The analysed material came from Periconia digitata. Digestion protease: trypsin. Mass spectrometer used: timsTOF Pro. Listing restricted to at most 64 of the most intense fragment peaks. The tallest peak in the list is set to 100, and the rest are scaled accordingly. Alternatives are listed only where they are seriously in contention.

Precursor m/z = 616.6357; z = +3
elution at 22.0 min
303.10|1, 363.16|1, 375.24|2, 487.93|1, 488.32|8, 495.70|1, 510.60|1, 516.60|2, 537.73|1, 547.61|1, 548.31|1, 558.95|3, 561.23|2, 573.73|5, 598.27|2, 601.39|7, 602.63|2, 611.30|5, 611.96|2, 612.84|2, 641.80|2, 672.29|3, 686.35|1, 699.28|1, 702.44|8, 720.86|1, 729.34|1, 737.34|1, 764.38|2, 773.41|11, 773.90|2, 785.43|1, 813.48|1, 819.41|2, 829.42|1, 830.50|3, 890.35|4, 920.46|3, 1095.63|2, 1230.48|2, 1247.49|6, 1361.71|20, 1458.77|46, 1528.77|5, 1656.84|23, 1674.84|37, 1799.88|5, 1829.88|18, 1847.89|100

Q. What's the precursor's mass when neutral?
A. Subtract 1.00728 from the m/z and multiply the result by 3: 1846.885 Da.

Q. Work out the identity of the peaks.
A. 375.24 = y3 +LSR; 488.32 = y4 +L; 601.39 = y5 +L; 702.44 = y6 +T; 830.50 = y7 +Q; 1095.63 = y9 +HQ; 548.31 = y9^2; 612.84 = y10^2 +E; 1361.71 = y11 +H; 1458.77 = y12 +P; 773.41 = y13^2 +S; 1674.84 = y14 +E; 558.95 = y14^3; 303.10 = b2 +(ac)-ME; 890.35 = b7; 573.73 = b9^2 +QQ; 1247.49 = b10 +T; 737.34 = b12^2 +LL; 813.48 = y7-NH3; 1528.77 = y13-NH3; 1656.84 = y14-H2O; 829.42 = y14-NH3^2; 1230.48 = b10-NH3; 672.29 = b11-NH3^2; 1847.89 = p

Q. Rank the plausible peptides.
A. (ac)-MESPHEHQQTLLLSR (almost certain, 99%)